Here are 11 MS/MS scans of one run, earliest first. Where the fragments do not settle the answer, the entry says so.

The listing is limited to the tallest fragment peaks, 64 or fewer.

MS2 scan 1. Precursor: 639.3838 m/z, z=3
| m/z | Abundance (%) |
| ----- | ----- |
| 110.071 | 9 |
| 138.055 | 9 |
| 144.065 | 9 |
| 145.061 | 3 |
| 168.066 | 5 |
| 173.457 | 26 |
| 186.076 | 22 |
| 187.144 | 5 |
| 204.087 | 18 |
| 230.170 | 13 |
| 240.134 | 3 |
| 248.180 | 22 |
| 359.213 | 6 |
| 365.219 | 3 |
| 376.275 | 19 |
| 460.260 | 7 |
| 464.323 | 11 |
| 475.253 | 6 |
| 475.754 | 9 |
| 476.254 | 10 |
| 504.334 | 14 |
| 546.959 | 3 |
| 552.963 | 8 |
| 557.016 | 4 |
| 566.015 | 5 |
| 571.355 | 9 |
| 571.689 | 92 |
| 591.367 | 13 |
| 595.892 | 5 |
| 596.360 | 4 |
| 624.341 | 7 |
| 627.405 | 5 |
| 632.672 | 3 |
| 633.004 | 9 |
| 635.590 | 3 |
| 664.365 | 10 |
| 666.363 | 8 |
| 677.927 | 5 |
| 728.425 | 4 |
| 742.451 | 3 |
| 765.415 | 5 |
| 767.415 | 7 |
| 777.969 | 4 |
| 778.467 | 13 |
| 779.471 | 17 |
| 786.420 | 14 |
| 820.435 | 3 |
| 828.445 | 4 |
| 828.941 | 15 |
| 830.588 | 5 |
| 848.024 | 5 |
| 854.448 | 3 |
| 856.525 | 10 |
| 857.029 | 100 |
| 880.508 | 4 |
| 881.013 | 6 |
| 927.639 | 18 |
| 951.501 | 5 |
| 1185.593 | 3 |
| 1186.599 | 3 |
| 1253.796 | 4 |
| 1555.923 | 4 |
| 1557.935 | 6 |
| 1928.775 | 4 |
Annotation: 376.275 = y1 | 830.588 = y3 | 927.639 = y4 | 464.323 = y4++ | 1253.796 = y7 | 627.405 = y7++ | 677.927 = y8++ | 359.213 = b1 | 460.260 = b2 | 786.420 = b5 | 138.055 = HexNAc fragment oxonium | 144.065 = HexNAc fragment oxonium | 168.066 = HexNAc-2H2O oxonium | 186.076 = HexNAc-H2O oxonium | 204.087 = HexNAc oxonium | 571.689 = Y0+++ | 857.029 = Y0++ | 230.170 = cleaved tag
Likeliest peptide: [TMT6plex]-ETPTQPPK[TMT6plex]K[TMT6plex] + O-linked sugar of composition HexNAc1 (+203.079 Da) (site open)
Confidence: probable
Runners-up: none

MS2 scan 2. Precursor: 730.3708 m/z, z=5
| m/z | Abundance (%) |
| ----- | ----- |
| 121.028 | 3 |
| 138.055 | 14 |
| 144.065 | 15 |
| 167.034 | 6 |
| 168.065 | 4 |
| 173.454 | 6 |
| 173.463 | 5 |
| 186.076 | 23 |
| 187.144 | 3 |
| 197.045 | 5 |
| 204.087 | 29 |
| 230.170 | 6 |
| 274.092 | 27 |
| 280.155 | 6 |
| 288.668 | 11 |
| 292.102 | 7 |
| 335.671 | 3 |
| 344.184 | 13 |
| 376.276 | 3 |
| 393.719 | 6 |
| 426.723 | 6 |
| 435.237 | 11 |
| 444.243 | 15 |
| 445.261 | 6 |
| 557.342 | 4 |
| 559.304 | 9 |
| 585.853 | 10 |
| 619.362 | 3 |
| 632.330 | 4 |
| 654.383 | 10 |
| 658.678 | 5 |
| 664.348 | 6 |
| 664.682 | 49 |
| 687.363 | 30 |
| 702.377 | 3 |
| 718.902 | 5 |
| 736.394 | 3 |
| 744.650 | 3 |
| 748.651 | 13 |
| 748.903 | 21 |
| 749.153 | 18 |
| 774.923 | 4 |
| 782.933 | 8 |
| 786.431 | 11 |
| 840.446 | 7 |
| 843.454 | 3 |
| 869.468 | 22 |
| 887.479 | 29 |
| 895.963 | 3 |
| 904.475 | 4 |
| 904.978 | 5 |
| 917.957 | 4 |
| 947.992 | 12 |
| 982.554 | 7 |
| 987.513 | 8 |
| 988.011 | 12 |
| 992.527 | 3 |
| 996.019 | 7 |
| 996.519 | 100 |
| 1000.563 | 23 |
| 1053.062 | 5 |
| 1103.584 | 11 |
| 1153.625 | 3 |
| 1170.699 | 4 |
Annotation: 376.276 = y1 | 619.362 = y3 | 557.342 = y5++ | 1170.699 = y6 | 585.853 = y6++ | 654.383 = y7++ | 718.902 = y8++ | 782.933 = y9++ | 840.446 = y10++ | 904.475 = y11++ | 947.992 = y12++ | 632.330 = y12+++ | 996.519 = y13++ | 664.682 = y13+++ | 1053.062 = y14++ | 702.377 = y14+++ | 1103.584 = y15++ | 445.261 = b2 | 559.304 = b3 | 687.363 = b4 | 786.431 = b5 | 887.479 = b6 | 1000.563 = b7 | 895.963 = y11-NH3++ | 987.513 = y13-H2O++ | 988.011 = y13-NH3++ | 869.468 = b6-H2O | 982.554 = b7-H2O | 138.055 = HexNAc fragment oxonium | 144.065 = HexNAc fragment oxonium | 168.065 = HexNAc-2H2O oxonium | 186.076 = HexNAc-H2O oxonium | 204.087 = HexNAc oxonium | 274.092 = NeuAc-H2O oxonium | 292.102 = NeuAc oxonium | 748.651 = Y0++++ | 230.170 = cleaved tag | 748.903 = Y0++++ isotope | 749.153 = Y0++++ 2nd isotope | 904.978 = y11++ isotope
Likeliest peptide: [TMT6plex]-SQNQVTIPSQDQEHGHK[TMT6plex]ENK[TMT6plex], carrying O-linked sugar of composition HexNAc1Hex1NeuAc1 (+656.228 Da) at an undetermined site
Confidence: probable
Runners-up: none

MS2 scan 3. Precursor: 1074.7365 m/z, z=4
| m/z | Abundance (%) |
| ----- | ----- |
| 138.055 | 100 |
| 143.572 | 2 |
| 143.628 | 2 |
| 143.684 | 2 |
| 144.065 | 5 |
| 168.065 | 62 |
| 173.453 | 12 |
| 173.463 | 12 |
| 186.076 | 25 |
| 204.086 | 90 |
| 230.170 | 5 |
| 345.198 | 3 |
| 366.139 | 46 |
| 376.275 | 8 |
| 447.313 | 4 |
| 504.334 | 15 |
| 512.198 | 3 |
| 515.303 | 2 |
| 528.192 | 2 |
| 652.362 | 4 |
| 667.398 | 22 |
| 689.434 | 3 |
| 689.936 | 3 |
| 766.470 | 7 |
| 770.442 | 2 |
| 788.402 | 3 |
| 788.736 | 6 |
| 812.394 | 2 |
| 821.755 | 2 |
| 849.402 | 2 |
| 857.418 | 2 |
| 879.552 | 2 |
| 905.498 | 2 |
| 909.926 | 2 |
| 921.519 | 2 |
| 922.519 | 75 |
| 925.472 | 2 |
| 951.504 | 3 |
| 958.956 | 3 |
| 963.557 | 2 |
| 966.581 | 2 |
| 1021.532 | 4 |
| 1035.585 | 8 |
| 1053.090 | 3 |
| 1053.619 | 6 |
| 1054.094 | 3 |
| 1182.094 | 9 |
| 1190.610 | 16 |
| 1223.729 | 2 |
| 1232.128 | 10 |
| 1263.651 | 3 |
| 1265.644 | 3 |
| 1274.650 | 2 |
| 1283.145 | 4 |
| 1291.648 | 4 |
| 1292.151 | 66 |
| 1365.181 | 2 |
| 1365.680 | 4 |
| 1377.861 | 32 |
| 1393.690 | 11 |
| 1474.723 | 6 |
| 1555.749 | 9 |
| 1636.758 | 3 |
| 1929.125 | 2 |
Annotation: 376.275 = y1 | 447.313 = y2 | 504.334 = y3 | 667.398 = y4 | 766.470 = y5 | 879.552 = y6 | 966.581 = y7 | 1053.619 = y8 | 345.198 = b1 | 515.303 = b3 | 652.362 = b4 | 812.394 = b5 | 925.472 = b6 | 857.418 = b13++ | 138.055 = HexNAc fragment oxonium | 144.065 = HexNAc fragment oxonium | 168.065 = HexNAc-2H2O oxonium | 186.076 = HexNAc-H2O oxonium | 204.086 = HexNAc oxonium | 366.139 = HexHexNAc oxonium | 512.198 = HexHexNAcFuc oxonium | 528.192 = Hex2HexNAc oxonium | 1190.610 = Y0++ | 1292.151 = Y1++ | 1365.181 = Y1+Fuc++ | 1393.690 = Y2++ | 1474.723 = Y3++ | 1555.749 = Y4++ | 1636.758 = Y5++ | 230.170 = cleaved tag | 1365.680 = Y1+Fuc++ isotope
Likeliest peptide: [TMT6plex]-DGIHC[Carbamidomethyl]LQC[Carbamidomethyl]NSSLVYGAK[TMT6plex] with an N-glycan of about 1915 Da, composition not settled, taking the precursor as the M+1 isotope peak
Confidence: probable
Runners-up: none

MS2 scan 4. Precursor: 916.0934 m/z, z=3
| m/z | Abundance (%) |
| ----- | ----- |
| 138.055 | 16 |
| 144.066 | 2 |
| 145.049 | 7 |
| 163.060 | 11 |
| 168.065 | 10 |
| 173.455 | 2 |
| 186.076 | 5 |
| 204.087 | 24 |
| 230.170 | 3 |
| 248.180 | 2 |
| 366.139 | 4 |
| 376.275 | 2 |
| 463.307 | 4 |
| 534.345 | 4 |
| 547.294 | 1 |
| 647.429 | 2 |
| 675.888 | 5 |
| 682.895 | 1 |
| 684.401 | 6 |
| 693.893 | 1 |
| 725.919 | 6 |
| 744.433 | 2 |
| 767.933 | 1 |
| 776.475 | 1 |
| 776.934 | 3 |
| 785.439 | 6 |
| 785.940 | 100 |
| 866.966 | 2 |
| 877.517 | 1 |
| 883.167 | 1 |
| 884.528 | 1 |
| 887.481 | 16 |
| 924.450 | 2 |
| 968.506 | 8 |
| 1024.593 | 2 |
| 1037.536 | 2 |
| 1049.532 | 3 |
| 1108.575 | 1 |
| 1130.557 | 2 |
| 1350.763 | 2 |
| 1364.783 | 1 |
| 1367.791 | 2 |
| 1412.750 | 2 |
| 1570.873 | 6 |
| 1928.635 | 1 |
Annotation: 376.275 = y1 | 463.307 = y2 | 534.345 = y3 | 647.429 = y4 | 776.475 = y5 | 877.517 = y6 | 1024.593 = y7 | 887.481 = b6-H2O | 138.055 = HexNAc fragment oxonium | 144.066 = HexNAc fragment oxonium | 168.065 = HexNAc-2H2O oxonium | 186.076 = HexNAc-H2O oxonium | 204.087 = HexNAc oxonium | 366.139 = HexHexNAc oxonium | 684.401 = Y0++ | 785.940 = Y1++ | 968.506 = Y3++ | 1049.532 = Y4++ | 1130.557 = Y5++ | 1367.791 = Y0 | 1570.873 = Y1 | 230.170 = cleaved tag
Likeliest peptide: [TMT6plex]-N[Glycan:HexNAc2Hex6]FTEIASK[TMT6plex]
Confidence: probable
Runners-up: none

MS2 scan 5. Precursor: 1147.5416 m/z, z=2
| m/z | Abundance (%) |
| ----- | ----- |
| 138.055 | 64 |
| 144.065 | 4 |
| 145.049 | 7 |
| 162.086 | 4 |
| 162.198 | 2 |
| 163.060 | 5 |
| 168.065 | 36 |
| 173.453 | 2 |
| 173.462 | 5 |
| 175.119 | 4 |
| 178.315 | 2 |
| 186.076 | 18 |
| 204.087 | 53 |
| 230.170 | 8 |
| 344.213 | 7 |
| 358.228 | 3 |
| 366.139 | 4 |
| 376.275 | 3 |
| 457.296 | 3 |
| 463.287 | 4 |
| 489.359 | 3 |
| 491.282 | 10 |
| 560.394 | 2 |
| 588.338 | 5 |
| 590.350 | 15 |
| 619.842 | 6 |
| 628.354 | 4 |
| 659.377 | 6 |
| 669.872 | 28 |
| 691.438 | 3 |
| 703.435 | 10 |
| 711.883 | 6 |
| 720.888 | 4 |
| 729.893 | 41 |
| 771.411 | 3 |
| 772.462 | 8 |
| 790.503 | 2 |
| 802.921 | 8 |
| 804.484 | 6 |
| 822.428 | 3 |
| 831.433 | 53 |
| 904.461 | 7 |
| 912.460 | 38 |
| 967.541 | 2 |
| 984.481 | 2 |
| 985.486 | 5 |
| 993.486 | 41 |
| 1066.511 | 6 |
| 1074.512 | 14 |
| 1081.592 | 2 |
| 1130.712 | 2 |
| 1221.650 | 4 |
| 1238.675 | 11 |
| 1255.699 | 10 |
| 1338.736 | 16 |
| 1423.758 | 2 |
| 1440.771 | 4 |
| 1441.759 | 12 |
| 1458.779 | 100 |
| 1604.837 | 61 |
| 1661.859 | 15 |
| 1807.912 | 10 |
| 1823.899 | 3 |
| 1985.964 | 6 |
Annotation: 175.119 = y1 | 344.213 = b1 | 491.282 = b2 | 590.350 = b3 | 703.435 = b4 | 804.484 = b5 | 967.541 = b6 | 1081.592 = b7 | 463.287 = a2 | 138.055 = HexNAc fragment oxonium | 144.065 = HexNAc fragment oxonium | 168.065 = HexNAc-2H2O oxonium | 186.076 = HexNAc-H2O oxonium | 204.087 = HexNAc oxonium | 366.139 = HexHexNAc oxonium | 628.354 = Y0++ | 729.893 = Y1++ | 802.921 = Y1+Fuc++ | 831.433 = Y2++ | 904.461 = Y2+Fuc++ | 912.460 = Y3++ | 993.486 = Y4++ | 1074.512 = Y5++ | 1255.699 = Y0 | 1458.779 = Y1 | 1604.837 = Y1+Fuc | 1661.859 = Y2 | 1807.912 = Y2+Fuc | 1823.899 = Y3 | 1985.964 = Y4 | 230.170 = cleaved tag
Likeliest peptide: [TMT6plex]-NFVITYN[Glycan:HexNAc2Hex3Fuc1]R
Confidence: probable
Runners-up: none

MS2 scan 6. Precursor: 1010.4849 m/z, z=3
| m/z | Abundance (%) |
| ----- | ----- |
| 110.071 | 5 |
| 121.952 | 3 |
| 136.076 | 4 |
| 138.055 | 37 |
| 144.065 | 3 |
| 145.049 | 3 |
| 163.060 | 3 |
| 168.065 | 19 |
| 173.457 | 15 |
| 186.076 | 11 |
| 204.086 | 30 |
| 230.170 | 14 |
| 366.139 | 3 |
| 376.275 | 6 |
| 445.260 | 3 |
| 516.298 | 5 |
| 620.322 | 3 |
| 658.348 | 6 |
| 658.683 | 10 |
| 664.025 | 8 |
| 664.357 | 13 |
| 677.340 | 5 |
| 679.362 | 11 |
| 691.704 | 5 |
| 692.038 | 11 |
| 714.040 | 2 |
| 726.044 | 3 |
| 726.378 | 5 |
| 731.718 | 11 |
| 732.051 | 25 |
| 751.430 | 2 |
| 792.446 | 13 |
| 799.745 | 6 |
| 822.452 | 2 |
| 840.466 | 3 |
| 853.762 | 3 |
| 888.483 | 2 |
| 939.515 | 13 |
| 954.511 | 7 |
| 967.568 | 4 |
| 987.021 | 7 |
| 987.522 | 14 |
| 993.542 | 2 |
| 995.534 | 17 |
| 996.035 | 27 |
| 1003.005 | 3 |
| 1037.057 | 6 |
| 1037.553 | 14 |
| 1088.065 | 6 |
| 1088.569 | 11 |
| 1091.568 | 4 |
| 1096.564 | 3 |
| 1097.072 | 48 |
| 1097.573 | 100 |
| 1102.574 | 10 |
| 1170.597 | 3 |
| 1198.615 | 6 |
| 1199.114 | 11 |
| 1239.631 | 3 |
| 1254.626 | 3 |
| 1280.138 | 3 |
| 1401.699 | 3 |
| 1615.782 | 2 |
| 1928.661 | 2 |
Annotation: 376.275 = y1 | 751.430 = y4 | 888.483 = y5 | 1198.615 = y7 | 445.260 = b2 | 516.298 = b3 | 679.362 = b4 | 792.446 = b5 | 939.515 = b6 | 1102.574 = b7 | 1239.631 = b8 | 620.322 = b8++ | 677.340 = b9++ | 138.055 = HexNAc fragment oxonium | 144.065 = HexNAc fragment oxonium | 168.065 = HexNAc-2H2O oxonium | 186.076 = HexNAc-H2O oxonium | 204.086 = HexNAc oxonium | 366.139 = HexHexNAc oxonium | 664.025 = Y0+++ | 731.718 = Y1+++ | 995.534 = Y0++ | 1097.072 = Y1++ | 110.071 = imm. H | 136.076 = imm. Y | 230.170 = cleaved tag | 664.357 = Y0+++ isotope | 732.051 = Y1+++ isotope | 996.035 = Y0++ isotope | 1097.573 = Y1++ isotope
Likeliest peptide: [TMT6plex]-SQAYIFYHNFNK[TMT6plex], glycosylated (about 1038 Da of glycan, composition uncertain), taking the precursor as the M+1 isotope peak
Confidence: probable
Runners-up: none

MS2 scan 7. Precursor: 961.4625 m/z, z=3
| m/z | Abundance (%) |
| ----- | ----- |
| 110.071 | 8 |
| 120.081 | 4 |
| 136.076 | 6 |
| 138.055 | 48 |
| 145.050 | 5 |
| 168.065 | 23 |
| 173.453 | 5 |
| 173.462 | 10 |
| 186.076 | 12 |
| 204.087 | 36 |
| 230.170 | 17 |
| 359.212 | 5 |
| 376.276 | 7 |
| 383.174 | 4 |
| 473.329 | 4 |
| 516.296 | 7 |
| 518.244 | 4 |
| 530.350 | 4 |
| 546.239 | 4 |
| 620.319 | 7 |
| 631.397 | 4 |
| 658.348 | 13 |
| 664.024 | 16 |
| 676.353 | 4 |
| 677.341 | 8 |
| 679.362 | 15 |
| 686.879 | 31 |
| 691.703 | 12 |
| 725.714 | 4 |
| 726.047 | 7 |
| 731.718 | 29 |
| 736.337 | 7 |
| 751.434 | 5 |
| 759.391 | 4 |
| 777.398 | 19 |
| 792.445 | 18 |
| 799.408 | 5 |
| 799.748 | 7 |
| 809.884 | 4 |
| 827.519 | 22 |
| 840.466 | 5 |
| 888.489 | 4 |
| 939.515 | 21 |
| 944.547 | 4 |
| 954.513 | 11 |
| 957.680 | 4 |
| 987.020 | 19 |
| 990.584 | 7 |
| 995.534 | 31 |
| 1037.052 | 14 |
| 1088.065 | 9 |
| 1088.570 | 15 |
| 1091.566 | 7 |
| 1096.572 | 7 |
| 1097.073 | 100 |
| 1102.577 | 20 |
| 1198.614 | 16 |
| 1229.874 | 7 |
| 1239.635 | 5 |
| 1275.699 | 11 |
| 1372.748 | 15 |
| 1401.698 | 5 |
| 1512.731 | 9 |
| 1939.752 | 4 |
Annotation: 376.276 = y1 | 751.434 = y4 | 888.489 = y5 | 1198.614 = y7 | 516.296 = b3 | 679.362 = b4 | 792.445 = b5 | 939.515 = b6 | 1102.577 = b7 | 1239.635 = b8 | 620.319 = b8++ | 677.341 = b9++ | 138.055 = HexNAc fragment oxonium | 168.065 = HexNAc-2H2O oxonium | 186.076 = HexNAc-H2O oxonium | 204.087 = HexNAc oxonium | 664.024 = Y0+++ | 731.718 = Y1+++ | 799.408 = Y2+++ | 995.534 = Y0++ | 1097.073 = Y1++ | 110.071 = imm. H | 120.081 = imm. F | 136.076 = imm. Y | 230.170 = cleaved tag | 799.748 = Y2+++ isotope
Likeliest peptide: [TMT6plex]-SQAYIFYHNFN[Glycan:HexNAc2Hex3]K[TMT6plex]
Confidence: probable
Runners-up: none

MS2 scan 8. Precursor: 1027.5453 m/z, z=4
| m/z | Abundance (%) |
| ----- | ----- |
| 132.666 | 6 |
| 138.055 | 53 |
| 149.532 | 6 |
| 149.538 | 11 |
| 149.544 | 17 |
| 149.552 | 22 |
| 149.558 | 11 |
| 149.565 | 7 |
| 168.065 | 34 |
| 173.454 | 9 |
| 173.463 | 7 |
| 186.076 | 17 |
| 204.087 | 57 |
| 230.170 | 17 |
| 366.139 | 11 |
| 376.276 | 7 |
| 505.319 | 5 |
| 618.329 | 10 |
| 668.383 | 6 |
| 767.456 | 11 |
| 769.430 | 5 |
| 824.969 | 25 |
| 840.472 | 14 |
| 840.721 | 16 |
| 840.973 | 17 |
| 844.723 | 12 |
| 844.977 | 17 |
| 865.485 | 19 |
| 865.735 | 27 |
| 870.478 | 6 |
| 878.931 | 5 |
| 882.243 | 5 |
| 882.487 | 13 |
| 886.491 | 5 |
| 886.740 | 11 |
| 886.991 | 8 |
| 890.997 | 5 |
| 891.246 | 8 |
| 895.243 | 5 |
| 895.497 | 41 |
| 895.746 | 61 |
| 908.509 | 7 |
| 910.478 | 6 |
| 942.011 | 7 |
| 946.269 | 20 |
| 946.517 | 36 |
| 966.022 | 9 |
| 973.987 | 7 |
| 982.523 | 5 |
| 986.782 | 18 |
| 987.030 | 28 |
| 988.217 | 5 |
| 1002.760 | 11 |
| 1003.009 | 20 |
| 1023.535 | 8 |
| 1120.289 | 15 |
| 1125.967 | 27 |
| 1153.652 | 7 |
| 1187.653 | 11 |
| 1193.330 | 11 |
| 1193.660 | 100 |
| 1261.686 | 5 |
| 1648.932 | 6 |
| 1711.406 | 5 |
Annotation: -
Likeliest peptide: no peptide assigned

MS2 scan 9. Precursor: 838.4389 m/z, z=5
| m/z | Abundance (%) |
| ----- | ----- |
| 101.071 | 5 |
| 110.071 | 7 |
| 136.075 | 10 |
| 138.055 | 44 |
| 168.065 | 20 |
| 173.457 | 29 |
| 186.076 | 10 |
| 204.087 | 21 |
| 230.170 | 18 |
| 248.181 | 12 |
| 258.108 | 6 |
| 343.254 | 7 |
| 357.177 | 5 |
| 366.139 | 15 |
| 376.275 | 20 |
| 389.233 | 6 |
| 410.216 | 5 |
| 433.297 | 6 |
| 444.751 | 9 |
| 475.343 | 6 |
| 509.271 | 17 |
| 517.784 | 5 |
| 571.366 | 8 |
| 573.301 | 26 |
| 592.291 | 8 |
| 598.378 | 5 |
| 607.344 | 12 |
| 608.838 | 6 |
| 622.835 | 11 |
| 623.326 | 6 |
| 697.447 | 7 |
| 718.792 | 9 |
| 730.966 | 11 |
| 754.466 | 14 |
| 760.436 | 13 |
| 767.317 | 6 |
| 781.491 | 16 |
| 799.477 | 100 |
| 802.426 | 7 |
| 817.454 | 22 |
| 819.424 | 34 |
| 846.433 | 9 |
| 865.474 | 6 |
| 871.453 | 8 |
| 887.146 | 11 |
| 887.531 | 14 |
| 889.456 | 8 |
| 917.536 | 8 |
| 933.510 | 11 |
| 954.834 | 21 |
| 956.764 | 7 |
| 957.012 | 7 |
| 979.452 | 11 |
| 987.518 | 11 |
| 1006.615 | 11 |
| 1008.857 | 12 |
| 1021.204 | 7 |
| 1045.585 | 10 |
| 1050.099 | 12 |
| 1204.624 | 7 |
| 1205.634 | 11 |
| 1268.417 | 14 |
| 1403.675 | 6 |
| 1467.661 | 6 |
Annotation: -
Likeliest peptide: unidentified

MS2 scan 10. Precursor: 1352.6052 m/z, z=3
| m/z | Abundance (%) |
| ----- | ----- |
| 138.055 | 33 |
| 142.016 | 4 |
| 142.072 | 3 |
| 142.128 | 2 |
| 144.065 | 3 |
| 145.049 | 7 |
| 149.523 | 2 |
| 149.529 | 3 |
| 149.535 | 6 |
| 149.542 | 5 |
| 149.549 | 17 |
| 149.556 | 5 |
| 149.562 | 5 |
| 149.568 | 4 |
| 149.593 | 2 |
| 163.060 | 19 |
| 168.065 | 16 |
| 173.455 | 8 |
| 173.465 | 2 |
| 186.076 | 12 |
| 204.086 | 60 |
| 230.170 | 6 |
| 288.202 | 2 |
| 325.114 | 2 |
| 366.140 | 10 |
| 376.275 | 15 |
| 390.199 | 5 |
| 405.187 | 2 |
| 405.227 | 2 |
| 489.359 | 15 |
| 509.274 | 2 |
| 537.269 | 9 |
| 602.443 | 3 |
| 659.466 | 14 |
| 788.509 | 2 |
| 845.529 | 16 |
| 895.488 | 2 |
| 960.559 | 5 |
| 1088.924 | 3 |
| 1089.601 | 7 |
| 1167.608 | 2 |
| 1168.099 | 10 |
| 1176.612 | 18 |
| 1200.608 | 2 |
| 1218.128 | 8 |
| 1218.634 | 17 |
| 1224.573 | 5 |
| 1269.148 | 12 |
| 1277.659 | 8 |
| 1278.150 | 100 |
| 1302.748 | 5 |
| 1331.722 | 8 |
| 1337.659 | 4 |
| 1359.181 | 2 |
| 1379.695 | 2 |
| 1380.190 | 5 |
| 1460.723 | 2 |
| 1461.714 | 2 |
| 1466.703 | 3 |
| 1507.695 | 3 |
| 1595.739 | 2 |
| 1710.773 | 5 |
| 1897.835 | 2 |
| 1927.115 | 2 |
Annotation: 376.275 = y1 | 489.359 = y2 | 602.443 = y3 | 659.466 = y4 | 788.509 = y5 | 845.529 = y6 | 960.559 = y7 | 1089.601 = y8 | 1218.634 = y9 | 1331.722 = y10 | 390.199 = b1 | 537.269 = b2 | 1507.695 = b11 | 509.274 = a2 | 138.055 = HexNAc fragment oxonium | 144.065 = HexNAc fragment oxonium | 168.065 = HexNAc-2H2O oxonium | 186.076 = HexNAc-H2O oxonium | 204.086 = HexNAc oxonium | 366.140 = HexHexNAc oxonium | 1176.612 = Y0++ | 1278.150 = Y1++ | 1379.695 = Y2++ | 1460.723 = Y3++ | 230.170 = cleaved tag | 1380.190 = Y2++ isotope
Likeliest peptide: [TMT6plex]-C[Carbamidomethyl]FPN[Glycan:HexNAc2Hex8]SSVIEEDGEGLLK[TMT6plex] picked at isotope +1
Confidence: probable
Runners-up: none

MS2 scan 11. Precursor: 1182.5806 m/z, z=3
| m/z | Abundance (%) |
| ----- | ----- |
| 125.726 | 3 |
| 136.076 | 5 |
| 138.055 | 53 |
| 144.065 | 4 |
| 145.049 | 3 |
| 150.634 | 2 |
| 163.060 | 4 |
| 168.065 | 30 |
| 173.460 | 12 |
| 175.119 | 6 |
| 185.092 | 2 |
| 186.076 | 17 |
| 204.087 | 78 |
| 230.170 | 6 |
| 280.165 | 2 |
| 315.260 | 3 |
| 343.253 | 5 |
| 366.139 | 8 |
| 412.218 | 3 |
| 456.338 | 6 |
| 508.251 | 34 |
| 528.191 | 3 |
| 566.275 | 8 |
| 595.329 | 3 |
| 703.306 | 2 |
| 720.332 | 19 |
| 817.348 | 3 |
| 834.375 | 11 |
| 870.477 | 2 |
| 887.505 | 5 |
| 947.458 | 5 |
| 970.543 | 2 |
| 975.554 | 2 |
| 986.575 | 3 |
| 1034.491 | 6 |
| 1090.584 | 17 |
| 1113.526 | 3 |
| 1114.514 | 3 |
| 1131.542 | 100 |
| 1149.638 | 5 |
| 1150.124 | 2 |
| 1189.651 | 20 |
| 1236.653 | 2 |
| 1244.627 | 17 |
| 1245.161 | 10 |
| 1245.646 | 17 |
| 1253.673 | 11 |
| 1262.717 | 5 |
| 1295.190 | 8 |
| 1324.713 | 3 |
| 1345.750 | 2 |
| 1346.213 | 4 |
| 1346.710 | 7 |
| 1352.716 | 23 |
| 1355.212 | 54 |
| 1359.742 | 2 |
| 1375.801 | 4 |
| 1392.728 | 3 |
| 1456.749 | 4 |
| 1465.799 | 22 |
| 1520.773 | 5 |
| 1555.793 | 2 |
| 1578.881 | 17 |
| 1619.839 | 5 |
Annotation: 175.119 = y1 | 508.251 = y4 | 720.332 = y6 | 834.375 = y7 | 947.458 = y8 | 1034.491 = y9 | 1131.542 = y10 | 566.275 = y10++ | 1244.627 = y11 | 1520.773 = y13 | 1619.839 = y14 | 343.253 = b1 | 456.338 = b2 | 887.505 = b6 | 986.575 = b7 | 1149.638 = b8 | 1262.717 = b9 | 1375.801 = b10 | 703.306 = y6-NH3 | 817.348 = y7-NH3 | 1113.526 = y10-H2O | 1114.514 = y10-NH3 | 870.477 = b6-NH3 | 315.260 = a1 | 138.055 = HexNAc fragment oxonium | 144.065 = HexNAc fragment oxonium | 168.065 = HexNAc-2H2O oxonium | 186.076 = HexNAc-H2O oxonium | 204.087 = HexNAc oxonium | 366.139 = HexHexNAc oxonium | 528.191 = Hex2HexNAc oxonium | 1253.673 = Y0++ | 1355.212 = Y1++ | 1456.749 = Y2++ | 185.092 = internal PS | 412.218 = internal PSLN | 136.076 = imm. Y | 230.170 = cleaved tag
Likeliest peptide: [TMT6plex]-LLN[Glycan:HexNAc2Hex3Fuc1]TTDVYLLPSLNPDGFER picked at isotope +1
Confidence: probable
Runners-up: none

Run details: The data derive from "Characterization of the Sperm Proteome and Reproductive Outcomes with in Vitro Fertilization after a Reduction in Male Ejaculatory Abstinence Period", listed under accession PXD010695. Derived from Homo sapiens. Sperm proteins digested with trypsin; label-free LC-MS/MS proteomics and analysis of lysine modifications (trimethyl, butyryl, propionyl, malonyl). Sample details: material: sperm from semen; clinical group: normal. The enzyme used for digestion was trypsin. Fragmentation was carried out by HCD, with Orbitrap Fusion as the instrument.